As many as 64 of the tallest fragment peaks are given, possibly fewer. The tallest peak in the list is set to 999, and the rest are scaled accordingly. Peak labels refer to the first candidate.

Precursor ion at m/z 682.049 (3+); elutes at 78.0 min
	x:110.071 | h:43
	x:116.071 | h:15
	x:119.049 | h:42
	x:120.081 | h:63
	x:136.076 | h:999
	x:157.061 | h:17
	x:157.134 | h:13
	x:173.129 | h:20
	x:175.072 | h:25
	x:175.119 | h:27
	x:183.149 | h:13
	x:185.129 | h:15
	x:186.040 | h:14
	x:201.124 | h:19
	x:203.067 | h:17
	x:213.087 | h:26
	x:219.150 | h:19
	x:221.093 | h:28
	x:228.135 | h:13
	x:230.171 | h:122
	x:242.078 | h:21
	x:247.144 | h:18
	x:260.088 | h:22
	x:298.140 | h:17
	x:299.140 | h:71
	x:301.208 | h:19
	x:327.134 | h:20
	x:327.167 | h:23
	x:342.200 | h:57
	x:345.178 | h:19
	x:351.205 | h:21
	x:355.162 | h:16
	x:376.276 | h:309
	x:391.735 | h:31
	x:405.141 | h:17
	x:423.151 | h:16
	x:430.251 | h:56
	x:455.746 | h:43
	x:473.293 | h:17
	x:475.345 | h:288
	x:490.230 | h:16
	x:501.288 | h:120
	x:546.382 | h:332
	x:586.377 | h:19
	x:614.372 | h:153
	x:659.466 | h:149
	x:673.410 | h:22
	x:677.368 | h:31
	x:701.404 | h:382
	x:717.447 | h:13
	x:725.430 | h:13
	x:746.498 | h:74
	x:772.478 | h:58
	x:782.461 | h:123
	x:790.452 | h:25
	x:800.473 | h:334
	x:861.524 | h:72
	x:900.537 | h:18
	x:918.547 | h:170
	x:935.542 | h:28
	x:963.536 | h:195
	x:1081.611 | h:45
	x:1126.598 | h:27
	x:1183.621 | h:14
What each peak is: 376.276 y1, 475.345 y2, 546.382 y3, 659.466 y4, 746.498 y5, 861.524 y6, 918.547 y7, 1081.611 y8, 301.208 b1, 430.251 b2, 501.288 b3, 614.372 b4, 701.404 b5, 800.473 b6, 963.536 b7, 1126.598 b8, 1183.621 b9, 900.537 y7-H2O, 782.461 b6-H2O, 473.293 a3, 586.377 a4, 673.410 a5, 772.478 a6, 935.542 a7, 157.134 internal AL-CO, 173.129 internal LS-CO, 175.072 internal N[Deamidated]S-CO, 185.129 internal AL, 201.124 internal LS, 203.067 internal N[Deamidated]S, 221.093 internal YG, 242.078 internal GN[Deamidated]S-H2O, 260.088 internal GN[Deamidated]S, 299.140 internal YY-CO, 327.134 internal YY, 423.151 internal YGN[Deamidated]S, 136.076 imm(Y), 230.171 intact tag
Top candidate: [TMT6plex]-AEALSVYYGN[Deamidated]SLAVK[TMT6plex]
Probability: 99%
Elemental formula: C88[13C]8H152N18[15N]2O28
Bonds covered: 14 of 14

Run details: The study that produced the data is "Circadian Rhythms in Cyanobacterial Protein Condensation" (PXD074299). The sample analysed here came from Synechococcus elongatus PCC 7942 = FACHB-805. Experimental condition: strain: PCC 7942; time: dawn; extract: insoluble pellet fraction. The protease used was trypsin. The instrument was Orbitrap Fusion Lumos, and the fragmentation method was HCD.